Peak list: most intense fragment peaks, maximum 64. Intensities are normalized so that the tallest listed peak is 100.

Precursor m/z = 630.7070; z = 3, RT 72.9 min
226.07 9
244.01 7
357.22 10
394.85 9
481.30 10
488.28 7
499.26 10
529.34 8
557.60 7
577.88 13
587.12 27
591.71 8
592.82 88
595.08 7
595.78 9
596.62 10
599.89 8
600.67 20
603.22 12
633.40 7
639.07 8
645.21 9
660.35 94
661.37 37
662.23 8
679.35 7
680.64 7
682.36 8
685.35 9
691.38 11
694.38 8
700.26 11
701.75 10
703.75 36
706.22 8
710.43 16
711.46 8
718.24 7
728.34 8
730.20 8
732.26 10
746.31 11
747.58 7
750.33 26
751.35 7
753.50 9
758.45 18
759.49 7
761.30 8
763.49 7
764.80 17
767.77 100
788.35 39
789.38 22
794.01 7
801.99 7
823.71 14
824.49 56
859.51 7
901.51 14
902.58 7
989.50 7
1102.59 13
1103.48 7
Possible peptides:
1. DKIKEYVLLKGDRSLL	near certain, 99%
Modified residues: none
Formula: C86H148N22O25
Calculated monoisotopic mass: 1889.0986 Da
Mass error: +0.3 ppm
Bond coverage: 10 of 15
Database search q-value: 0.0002
Protein: Histidine--tRNA ligase, mitochondrial (hts1, O43011)
Organism: Schizosaccharomyces pombe
Precursor neutral mass: 1889.099 Da
Order taken from the database: D1-K2, V7-L8, R13-L16
Interpreted peaks:
mz,ion
226.07,b_2-H2O
244.01,b_2
357.22,b_3
394.85,y_7++
488.28,y_4
557.60,y_10++
603.22,y_5
639.07,y_11++
660.35,y_6
661.37,y_6 isotope
694.38,y_12-H2O++
701.75,b_12++
703.75,y_12++
758.45,y_13-H2O++
767.77,y_13++
788.35,y_7
789.38,y_7 isotope
824.49,y_14++
901.51,y_8
902.58,y_8 isotope
989.50,b_8
1102.59,b_9
1103.48,b_9 isotope

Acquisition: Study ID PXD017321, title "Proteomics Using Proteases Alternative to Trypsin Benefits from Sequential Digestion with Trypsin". Sample origin: Schizosaccharomyces pombe OY26. Sample conditions: strain: oy26; material: whole cell lysate; extract: in-gel digest with AspN. Peptides were generated by digestion with Asp-N. Instrument and fragmentation method: LTQ Orbitrap Elite, CID. Fragment m/z values are accurate only to about 0.5.